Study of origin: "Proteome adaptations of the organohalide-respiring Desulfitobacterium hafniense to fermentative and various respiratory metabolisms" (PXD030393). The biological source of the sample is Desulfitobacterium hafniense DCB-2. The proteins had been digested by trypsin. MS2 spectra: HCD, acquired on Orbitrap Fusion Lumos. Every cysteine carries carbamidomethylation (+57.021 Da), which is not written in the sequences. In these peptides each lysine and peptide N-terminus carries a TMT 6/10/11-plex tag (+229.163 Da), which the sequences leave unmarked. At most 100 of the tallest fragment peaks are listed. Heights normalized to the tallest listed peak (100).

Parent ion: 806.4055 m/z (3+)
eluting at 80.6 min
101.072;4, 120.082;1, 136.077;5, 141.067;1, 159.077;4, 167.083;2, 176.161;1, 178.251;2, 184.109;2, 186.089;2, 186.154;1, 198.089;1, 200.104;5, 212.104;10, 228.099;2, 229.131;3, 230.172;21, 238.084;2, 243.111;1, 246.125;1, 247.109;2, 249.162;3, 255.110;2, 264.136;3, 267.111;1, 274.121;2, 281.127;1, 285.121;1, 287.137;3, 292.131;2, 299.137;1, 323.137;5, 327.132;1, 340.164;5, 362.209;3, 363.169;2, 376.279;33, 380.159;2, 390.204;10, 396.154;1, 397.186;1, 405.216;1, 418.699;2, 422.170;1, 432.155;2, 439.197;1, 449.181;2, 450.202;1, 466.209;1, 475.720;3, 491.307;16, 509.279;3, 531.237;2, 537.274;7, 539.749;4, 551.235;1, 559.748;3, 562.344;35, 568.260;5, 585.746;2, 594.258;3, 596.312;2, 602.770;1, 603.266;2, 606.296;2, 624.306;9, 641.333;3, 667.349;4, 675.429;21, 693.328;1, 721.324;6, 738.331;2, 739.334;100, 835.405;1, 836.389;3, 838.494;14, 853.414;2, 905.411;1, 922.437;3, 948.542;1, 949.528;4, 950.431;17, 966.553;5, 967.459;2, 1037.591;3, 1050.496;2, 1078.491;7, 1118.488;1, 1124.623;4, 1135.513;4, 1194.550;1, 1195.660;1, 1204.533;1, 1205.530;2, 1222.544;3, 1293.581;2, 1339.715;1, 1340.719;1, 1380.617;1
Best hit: CFSDPNQGSASAQYIADK
Assignment confidence: 99%
Explained intensity: 82%; Taxon: Desulfitobacterium hafniense; Measured neutral mass: 2416.195 Da; Cleavage: one end was not made by the enzyme
Matched peaks: Imm-Q = 101.072, Imm-F = 120.082, Imm-Y = 136.077, int(SA-H2O) = 141.067, int(SA) = 159.077, int(PN-CO) = 184.109, int(QG) = 186.089, int(AQ) = 200.104, int(PN) = 212.104, cleaved tag = 230.172, int(NQ) = 243.111, int(QY-CO) = 264.136, int(SAQ) = 287.137, int(QY) = 292.131, int(DPN) = 327.132, int(PNQ) = 340.164, a1 = 362.209, int(AQY) = 363.169, y1 = 376.279, b1 = 390.204, int(PNQG) = 397.186, int(QYI) = 405.216, int(SAQY) = 450.202, y2 = 491.307, a2 = 509.279, b2 = 537.274, y3 = 562.344, a3 = 596.312, b3-H2O = 606.296, b3 = 624.306, y4 = 675.429, b4-H2O = 721.324, b4 = 739.334, b5 = 836.389, y5 = 838.494, a6 = 922.437, y6-H2O = 948.542, y6-NH3 = 949.528, b6 = 950.431, y6 = 966.553, y7 = 1037.591, a7 = 1050.496, b7 = 1078.491, b8-NH3 = 1118.488, y8 = 1124.623, b8 = 1135.513, a9 = 1194.550, y9 = 1195.660, b9-H2O = 1204.533, b9-NH3 = 1205.530, b9 = 1222.544, b10 = 1293.581, y11 = 1339.715, y11 iso1 = 1340.719, b11 = 1380.617